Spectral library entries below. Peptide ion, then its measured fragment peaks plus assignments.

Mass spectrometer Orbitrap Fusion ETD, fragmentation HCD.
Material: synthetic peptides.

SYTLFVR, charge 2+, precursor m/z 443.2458
110.071 19
120.081 19 immonium F
129.102 9
131.081 11
136.076 24 immonium Y
143.117 2
147.113 5
155.081 2
156.077 2
157.133 2
159.076 4
159.091 13
169.133 2
171.112 12
175.119 17 y1
178.086 5
178.216 3
181.097 5
183.148 9
187.144 6 int TL-28
197.128 6 int TL-18
199.107 18
199.180 2
201.123 2
211.144 8
215.138 8 int TL
223.107 100 a2
244.165 14
245.186 13
251.102 14 b2
257.161 2 y2-17
272.177 5
274.188 5 y2
294.182 10
297.154 2
302.208 5
309.192 2 y5-18^2
312.155 2
312.192 21
315.204 5
330.202 2
334.141 3 b3-18
342.238 12
345.153 3
352.149 2 b3
355.717 7
372.164 2
390.725 6 y6-18^2
404.232 2 y3-17
419.231 2
421.256 32 y3
425.183 10
425.281 2
428.287 8
434.241 10 parent-18^2
534.340 33 y4
535.351 2 y4 isotope
541.370 8
591.366 2
617.384 5
635.386 97 y5
645.368 8
727.450 10
780.441 2 y6-18
ID confidence: 0.99